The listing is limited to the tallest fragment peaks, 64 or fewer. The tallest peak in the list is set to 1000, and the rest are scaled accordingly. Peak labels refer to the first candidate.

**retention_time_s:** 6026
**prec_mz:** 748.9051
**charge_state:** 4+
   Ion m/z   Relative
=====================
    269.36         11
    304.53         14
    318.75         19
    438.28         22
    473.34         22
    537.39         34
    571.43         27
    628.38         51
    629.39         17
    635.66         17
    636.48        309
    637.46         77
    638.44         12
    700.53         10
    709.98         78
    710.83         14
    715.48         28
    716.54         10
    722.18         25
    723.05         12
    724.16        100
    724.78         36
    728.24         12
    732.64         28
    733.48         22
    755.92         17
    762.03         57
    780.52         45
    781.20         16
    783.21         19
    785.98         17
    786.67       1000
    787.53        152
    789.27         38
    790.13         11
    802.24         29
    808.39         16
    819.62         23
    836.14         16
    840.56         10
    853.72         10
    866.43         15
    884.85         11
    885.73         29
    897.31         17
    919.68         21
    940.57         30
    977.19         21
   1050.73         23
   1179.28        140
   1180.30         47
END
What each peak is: y5 = 571.43; y6 = 628.38; y13^2 = 919.68; y14^2 = 977.19; y15^2 = 1050.73; y17^2 = 1179.28; y17^3 = 786.67; b2 = 438.28; b3 = 537.39; b4 = 636.48; b12^2 = 885.73; y6 isotope = 629.39; b4 isotope = 637.46
Candidate sequences: {"[+229.1629]-AHVVPC[+57.0215]FDASK[+229.1629]VK[+229.1629]C[+47.9847]SGPGLER": "90%"}
PTMs: a TMT 6/10/11-plex tag on the N-terminus, carbamidomethylation on C6, a TMT 6/10/11-plex tag on K11, a TMT 6/10/11-plex tag on K13 and trioxidation on C14
Formula: C121[13C]12H217N32[15N]3O38S2
Explained intensity: 62%
Backbone bonds with an ion: 9 of 20
Source protein: Filamin-A (FLNA, P21333)
Protein positions: 1152-1172
Observed mass: 2991.591 Da
Order not shown by the fragments: A1-H2, P5-C6, A9-V12, K13-S15, P17-R21

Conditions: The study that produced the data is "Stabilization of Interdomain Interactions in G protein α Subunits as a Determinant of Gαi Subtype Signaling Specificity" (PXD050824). The sample was prepared from Homo sapiens. Enzyme used for proteolysis: trypsin. The peptide ions were fragmented by CID; the mass spectrometer was Orbitrap Fusion. Fragment tolerance: 0.5 m/z.